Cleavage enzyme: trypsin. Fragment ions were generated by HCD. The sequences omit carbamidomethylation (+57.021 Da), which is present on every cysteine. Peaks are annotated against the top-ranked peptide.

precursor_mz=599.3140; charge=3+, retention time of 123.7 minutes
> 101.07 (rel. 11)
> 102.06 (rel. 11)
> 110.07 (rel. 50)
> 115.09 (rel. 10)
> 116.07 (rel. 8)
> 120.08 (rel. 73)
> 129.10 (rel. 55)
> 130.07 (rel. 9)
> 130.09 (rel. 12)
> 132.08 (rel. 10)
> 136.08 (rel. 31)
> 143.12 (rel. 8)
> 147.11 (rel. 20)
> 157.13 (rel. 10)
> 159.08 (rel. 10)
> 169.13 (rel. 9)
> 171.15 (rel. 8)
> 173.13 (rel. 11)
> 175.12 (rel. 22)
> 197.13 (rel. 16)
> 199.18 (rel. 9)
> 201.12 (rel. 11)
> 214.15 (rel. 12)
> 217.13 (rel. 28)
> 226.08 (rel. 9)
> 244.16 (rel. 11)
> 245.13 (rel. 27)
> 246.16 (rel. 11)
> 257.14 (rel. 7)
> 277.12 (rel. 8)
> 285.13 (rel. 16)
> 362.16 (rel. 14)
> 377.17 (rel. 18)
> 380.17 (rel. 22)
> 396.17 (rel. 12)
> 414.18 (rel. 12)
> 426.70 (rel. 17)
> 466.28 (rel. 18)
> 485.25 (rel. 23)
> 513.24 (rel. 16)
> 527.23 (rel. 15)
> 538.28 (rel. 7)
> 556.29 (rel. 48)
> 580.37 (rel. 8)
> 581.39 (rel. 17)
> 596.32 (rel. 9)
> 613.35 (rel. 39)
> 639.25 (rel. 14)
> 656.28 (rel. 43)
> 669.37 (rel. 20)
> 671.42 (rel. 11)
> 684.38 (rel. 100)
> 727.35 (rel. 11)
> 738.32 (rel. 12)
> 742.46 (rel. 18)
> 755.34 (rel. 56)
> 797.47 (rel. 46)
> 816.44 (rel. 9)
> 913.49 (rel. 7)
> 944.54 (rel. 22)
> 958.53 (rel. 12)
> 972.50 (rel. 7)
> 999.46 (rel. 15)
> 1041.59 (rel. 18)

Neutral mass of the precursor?
1794.920 Da, where the mass equals 3 times (m/z − 1.00728).

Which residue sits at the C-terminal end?
Lysine (K)

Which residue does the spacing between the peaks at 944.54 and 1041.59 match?
The spacing of 97.05 matches proline (P), whose residue mass is 97.05.

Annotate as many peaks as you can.
101.07 is immonium Q, 102.06 is immonium E, 110.07 is immonium H, 120.08 is immonium F, 129.10 is y1-H2O, 130.09 is y1-NH3, 136.08 is immonium Y, 147.11 is y1, 169.13 is int VP-CO, 197.13 is int VP, 217.13 is int PF-CO, 226.08 is b2-NH3, 245.13 is int PF, 257.14 is int HF-CO, 277.12 is int FE, 285.13 is int HF, 362.16 is b3-H2O, 380.17 is b3, 396.17 is int HFE-H2O, 414.18 is int HFE, 426.70 is b7++, 466.28 is y3, 513.24 is int HFEV, 527.23 is b4, 538.28 is int AFYR, 596.32 is y4-NH3, 613.35 is y4, 639.25 is b5-NH3, 656.28 is b5, 684.38 is y5, 727.35 is a6, 738.32 is b6-NH3, 755.34 is b6, 797.47 is y6, 944.54 is y7, 999.46 is b8, 1041.59 is y8

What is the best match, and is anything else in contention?
1) NQHFEVPFIAFYRK (0.99)